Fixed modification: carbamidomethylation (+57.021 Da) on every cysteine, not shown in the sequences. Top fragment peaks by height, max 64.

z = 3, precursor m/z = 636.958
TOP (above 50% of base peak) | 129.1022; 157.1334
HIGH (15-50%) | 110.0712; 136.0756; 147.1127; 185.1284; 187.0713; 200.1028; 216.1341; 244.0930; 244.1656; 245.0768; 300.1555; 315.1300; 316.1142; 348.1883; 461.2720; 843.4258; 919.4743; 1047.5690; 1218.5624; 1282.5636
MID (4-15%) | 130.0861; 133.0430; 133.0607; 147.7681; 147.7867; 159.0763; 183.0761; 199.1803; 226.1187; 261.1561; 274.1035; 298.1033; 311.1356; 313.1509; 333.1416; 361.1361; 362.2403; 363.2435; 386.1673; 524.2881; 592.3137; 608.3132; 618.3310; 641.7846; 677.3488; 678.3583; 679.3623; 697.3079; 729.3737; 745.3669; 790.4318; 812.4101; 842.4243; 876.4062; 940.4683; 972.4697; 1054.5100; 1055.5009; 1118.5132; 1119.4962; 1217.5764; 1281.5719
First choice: IADQAQYN(deam)QM(ox)HMLSNK, probability 0.55; else IADQAQYN(deam)QMHM(ox)LSNK, probability 0.30; else IADQAQYNQ(deam)M(ox)HMLSNK, probability 0.10
Peak labels, taking the likeliest candidate: 110.0712 Imm-H, 129.1022 y1-H2O, 130.0861 y1-NH3, 136.0756 Imm-Y, 147.1127 y1, 157.1334 a2, 185.1284 b2, 261.1561 y2, 300.1555 b3, 315.1300 int(ADQ), 348.1883 y3, 386.1673 int(ADQA), 461.2720 y4, 592.3137 y5, 641.7846 y10^2, 729.3737 y6, 812.4101 y7-CH4SO, 876.4062 y7, 940.4683 y8-CH4SO, 1055.5009 y9-CH4SO, 1119.4962 y9, 1218.5624 y10-CH4SO, 1282.5636 y10

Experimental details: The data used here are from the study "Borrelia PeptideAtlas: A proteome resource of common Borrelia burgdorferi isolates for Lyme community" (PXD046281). The sample was taken from Borreliella burgdorferi. The sample: run type: fraction series; strain: B31-5A4; extract: total proteome, high pH reversed-phase fractionation; fraction: fraction 1.